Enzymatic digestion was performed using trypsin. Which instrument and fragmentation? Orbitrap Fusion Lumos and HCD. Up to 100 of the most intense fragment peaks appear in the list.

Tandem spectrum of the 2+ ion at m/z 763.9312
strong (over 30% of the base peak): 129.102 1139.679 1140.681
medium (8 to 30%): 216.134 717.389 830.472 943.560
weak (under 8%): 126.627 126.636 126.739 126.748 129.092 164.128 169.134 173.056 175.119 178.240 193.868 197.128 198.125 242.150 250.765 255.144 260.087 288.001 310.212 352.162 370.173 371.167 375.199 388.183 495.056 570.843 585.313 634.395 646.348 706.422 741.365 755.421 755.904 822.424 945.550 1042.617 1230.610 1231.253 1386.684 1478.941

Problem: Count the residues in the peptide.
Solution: The peptide has 15 residues.

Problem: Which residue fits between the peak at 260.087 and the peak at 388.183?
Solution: The gap amounts to 128.096; the matching residue is lysine (K) at residue mass 128.095.

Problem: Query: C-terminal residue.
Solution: R, that is, arginine.

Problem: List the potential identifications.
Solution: N[Deamidated]GSKPVLIATAVAER, probability 0.99

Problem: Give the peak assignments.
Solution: 169.13 int. PV-CO, 173.06 b2, 175.12 y1, 197.13 int. PV, 198.13 int. SK-H2O, 216.13 int. SK, 242.15 int. AVA, 260.09 b3, 310.21 int. PVL, 370.17 b4-H2O, 375.20 y3, 388.18 b4, 634.40 y12²⁺, 646.35 y6, 706.42 y14²⁺, 717.39 y7, 755.42 parent-NH3²⁺, 830.47 y8, 943.56 y9, 1042.62 y10, 1139.68 y11, 1140.68 y11+i

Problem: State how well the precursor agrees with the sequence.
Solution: The error is +0.9 ppm, given a calculated m/z of 763.9305.

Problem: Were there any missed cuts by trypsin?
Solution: No, none.

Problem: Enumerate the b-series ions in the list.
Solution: b2, b3 and b4.